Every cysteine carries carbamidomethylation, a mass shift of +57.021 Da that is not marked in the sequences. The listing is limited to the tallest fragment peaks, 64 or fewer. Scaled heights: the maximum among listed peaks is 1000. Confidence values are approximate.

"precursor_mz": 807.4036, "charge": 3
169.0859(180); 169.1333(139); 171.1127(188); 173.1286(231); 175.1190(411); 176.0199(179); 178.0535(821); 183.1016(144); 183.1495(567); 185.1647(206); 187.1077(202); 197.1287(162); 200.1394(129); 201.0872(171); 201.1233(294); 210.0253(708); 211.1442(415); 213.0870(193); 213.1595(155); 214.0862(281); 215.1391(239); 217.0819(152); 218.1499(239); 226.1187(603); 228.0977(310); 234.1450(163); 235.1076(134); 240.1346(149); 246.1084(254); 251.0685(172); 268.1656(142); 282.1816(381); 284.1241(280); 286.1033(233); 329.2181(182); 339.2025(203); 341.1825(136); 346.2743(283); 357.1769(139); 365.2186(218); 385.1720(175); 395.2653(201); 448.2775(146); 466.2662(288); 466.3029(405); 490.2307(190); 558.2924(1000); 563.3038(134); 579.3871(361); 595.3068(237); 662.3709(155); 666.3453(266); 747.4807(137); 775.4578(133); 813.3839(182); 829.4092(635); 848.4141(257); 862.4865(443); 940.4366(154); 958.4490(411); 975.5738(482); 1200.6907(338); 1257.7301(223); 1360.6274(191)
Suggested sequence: unidentified

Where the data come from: Sample details: organism: Montipora capitata; material: coral tissue and skeletal matrix. Digestion of the proteins employed trypsin. Fragmentation was carried out by HCD, with Q Exactive as the instrument.